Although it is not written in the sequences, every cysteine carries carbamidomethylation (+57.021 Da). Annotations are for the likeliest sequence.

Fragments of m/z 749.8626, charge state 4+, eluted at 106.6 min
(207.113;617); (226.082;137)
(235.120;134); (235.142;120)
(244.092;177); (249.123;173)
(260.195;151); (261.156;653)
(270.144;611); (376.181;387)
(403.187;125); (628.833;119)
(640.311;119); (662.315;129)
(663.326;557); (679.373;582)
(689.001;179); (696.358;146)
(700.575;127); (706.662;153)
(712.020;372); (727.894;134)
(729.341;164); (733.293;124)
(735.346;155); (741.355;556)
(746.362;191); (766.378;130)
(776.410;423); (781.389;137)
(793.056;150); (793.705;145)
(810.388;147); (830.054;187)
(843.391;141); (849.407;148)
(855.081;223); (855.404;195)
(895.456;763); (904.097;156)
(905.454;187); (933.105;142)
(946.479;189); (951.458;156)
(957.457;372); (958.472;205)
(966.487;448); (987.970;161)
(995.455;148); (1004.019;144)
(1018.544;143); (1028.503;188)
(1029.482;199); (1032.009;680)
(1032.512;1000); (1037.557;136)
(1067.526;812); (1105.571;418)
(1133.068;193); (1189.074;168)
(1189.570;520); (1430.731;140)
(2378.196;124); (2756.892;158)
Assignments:
m/z 261.156: y2
m/z 270.144: b3-H2O
m/z 376.181: y3
m/z 640.311: y17^3
m/z 663.326: y6
m/z 712.020: y20^3
m/z 776.410: y7
m/z 793.056: y22^3
m/z 895.456: y16^2
m/z 905.454: y8
m/z 951.458: y17-NH3^2
m/z 1018.544: y9
m/z 1032.009: y19^2
m/z 1032.512: y19^2+i
m/z 1067.526: y20^2
m/z 1105.571: y10
m/z 1189.074: y22^2
Proposed peptides:
1. ISSFGQNEAGSEPHIEAHSLELSSLDNK (90%)
Elemental formula: C127H198N36O48; Calculated mass: 2995.4159 Da; Precursor error: +1.8 ppm; Protein: AT-rich interactive domain-containing protein 4A (ARID4A, P29374); Protein positions: 809-836; Measured neutral mass: 2995.421 Da

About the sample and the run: This sample is of Homo sapiens origin. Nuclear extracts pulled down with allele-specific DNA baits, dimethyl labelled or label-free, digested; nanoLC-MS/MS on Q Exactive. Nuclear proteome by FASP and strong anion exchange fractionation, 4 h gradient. Proteins were digested with trypsin. Spectra were acquired by HCD fragmentation.